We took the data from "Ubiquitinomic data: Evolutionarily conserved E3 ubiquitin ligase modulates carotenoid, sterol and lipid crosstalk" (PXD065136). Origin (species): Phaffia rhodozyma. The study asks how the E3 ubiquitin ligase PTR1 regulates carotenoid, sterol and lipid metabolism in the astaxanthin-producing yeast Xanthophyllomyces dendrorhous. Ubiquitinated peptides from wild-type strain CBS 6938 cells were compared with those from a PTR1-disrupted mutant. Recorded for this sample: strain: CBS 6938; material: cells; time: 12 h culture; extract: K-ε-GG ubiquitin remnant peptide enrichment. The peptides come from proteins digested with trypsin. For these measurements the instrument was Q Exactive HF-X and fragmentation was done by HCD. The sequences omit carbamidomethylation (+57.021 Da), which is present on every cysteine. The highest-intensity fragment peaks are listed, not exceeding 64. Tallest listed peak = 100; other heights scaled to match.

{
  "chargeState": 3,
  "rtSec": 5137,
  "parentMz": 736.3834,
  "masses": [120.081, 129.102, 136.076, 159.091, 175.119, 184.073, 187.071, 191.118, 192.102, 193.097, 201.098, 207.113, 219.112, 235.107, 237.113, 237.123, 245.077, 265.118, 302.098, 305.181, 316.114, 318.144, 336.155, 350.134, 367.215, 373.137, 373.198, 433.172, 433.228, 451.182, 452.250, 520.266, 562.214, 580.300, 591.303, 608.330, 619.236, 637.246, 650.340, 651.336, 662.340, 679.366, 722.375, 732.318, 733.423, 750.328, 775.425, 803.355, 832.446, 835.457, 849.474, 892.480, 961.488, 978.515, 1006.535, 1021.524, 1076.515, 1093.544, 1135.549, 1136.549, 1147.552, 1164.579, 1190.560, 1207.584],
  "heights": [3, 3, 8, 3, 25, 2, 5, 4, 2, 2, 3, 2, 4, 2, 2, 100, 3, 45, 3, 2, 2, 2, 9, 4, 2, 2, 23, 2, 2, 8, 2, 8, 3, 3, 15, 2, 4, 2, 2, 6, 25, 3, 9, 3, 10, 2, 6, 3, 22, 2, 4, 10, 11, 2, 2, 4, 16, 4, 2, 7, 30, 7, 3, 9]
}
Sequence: AFSKPTPIQACSWPALFTGK, 0.90
Modified residues: only the fixed ones; Chemical formula: C103H155N25O27S; Theoretical neutral mass: 2206.1245 Da; Precursor error: +1.8 ppm; Matched intensity: 7%; Bonds covered: 5 of 19; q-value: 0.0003; Stretches of unproven order: A1-F2, S3-C11, S12-W13, P14-L16, T18-K20
Fragment annotation: y_7 (733.423); a_2 (191.118); b_2 (219.112); imm. W (159.091); imm. F (120.081); y_1-H2O (129.102); y_4 (452.250); y_3 (305.181); y_9 (1006.535); y_7²⁺ (367.215)